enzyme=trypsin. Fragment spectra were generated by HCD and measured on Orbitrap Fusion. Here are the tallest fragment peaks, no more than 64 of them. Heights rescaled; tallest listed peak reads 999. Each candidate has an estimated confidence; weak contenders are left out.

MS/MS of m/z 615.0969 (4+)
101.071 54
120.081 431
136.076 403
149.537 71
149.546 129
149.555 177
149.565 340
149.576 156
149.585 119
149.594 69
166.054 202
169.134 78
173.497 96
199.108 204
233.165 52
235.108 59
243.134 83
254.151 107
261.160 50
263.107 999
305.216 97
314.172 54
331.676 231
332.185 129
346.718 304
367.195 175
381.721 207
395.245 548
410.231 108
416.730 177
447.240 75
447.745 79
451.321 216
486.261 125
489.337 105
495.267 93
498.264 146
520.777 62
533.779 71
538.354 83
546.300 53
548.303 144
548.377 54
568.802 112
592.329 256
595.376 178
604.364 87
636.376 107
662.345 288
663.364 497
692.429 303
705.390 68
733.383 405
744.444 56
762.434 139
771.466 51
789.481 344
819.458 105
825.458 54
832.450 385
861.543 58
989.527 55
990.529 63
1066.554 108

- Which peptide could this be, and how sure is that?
  (+304.21)-ENNAVYAFLGLTAPPGSK(+304.21) (prob. 99%)

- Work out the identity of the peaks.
  y1 = 451.321, y2 = 538.354, y3 = 595.376, y4 = 692.429, y4++ = 346.718, y5 = 789.481, y5++ = 395.245, b2 = 548.303, b3 = 662.345, b4 = 733.383, b5 = 832.450, b7 = 1066.554, y5-H2O = 771.466, a4 = 705.390, F immonium = 120.081, Y immonium = 136.076, intact tag = 305.216

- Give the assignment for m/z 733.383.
  m/z: 733.383 | Ion: b4 | Description: the first 4 residues (ENNA), charge 1+

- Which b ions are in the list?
  b2, b3, b4, b5 and b7.

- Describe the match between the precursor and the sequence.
  Calculation gives m/z 615.0963, hence an error of +1.0 ppm.